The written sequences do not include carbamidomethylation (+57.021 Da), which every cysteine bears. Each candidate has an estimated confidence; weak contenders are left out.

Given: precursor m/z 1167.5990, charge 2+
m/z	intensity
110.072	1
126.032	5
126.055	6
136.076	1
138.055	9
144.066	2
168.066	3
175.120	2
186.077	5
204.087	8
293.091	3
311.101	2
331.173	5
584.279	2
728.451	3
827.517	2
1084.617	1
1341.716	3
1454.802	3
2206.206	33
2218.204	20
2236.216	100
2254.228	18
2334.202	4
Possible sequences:
1. SSRPSS[Phospho]VVIQEQEVPLVIMR, 45%
2. SSRPS[Phospho]SVVIQEQEVPLVIMR, 35%
Same sequence; the site is what is uncertain.
Peaks accounted for, taking the likeliest candidate: 175.120 y1; 331.173 b3; 584.279 b6-H3PO4; 728.451 y6; 827.517 y7; 1084.617 y9; 1341.716 y11; 1454.802 y12; 2334.202 precursor

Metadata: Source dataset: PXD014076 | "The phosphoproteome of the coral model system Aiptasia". The sample under study is from Exaiptasia diaphana. Urea lysis, FASP trypsin/Lys-C digestion, high pH reversed-phase fractionation, TiO2 phosphopeptide enrichment, nanoLC on C18 with Q Exactive HF (DDA) or Orbitrap Fusion Lumos (DIA). The sample: material: whole anemones; extract: TiO2 phosphopeptide enrichment after high pH fractionation. The enzyme used for digestion was trypsin. Fragments with a clear isotope pattern were recalculated as singly charged ions.